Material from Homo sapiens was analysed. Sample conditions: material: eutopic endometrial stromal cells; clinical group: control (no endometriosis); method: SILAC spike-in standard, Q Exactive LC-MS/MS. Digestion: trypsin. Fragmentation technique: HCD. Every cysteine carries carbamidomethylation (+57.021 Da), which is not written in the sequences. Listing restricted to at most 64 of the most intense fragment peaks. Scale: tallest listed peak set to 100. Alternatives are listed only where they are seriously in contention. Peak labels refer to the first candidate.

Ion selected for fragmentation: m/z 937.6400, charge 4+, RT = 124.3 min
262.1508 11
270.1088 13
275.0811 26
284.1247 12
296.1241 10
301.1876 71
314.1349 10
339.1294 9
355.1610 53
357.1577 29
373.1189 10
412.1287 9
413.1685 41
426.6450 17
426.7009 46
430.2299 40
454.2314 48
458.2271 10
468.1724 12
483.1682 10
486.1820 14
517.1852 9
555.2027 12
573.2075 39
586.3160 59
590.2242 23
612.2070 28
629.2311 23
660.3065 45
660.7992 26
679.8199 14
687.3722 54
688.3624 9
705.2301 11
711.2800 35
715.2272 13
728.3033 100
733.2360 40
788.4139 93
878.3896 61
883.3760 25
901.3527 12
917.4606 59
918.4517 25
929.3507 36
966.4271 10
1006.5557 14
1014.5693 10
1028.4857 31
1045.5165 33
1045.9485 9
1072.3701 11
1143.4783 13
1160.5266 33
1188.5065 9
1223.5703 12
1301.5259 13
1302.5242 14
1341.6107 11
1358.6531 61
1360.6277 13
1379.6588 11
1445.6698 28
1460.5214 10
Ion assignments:
y3 +GPK	301.1876
y4 +E	430.2299
y6 +GV	586.3160
y7 +T	687.3722
y8 +T	788.4139
y9 +E	917.4606
y10 +Q	1045.5165
y11 +D	1160.5266
y13 +PT	1358.6531
y13^2	679.8199
y14 +S	1445.6698
y20^2	1045.9485
b2 +NC	275.0811
b6	629.2311
b7 +V	728.3033
b13	1460.5214
y10-NH3	1028.4857
y13-NH3	1341.6107
b4-NH3	412.1287
b5-NH3	483.1682
b6-NH3	612.2070
b7-NH3	711.2800
PDG internal	270.1088
PEG internal	284.1247
ESP-H2O internal	296.1241
ESP internal	314.1349
PGAE internal	355.1610
CPV internal	357.1577
CPD internal	373.1189
PEGE internal	413.1685
PGAEV internal	454.2314
PDGSE internal	486.1820
Sequence: NCPGAEVPEGECCPVCPDGSESPTDQETTGVEGPK selected as M+1
Estimated probability: 90%
PTMs: only the fixed ones
Elemental formula: C149H232N42O63S4
Calculated mass: 3745.5124 Da
Bonds covered: 15 of 34
Source protein: Collagen alpha-1(I) chain (COL1A1, P02452)
Position in protein: 80-114
Order not shown by the fragments: N1-C2, P3-E6, P8-C13, P14-V15, C16-E21, P23-T24, G30-V31, G33-K35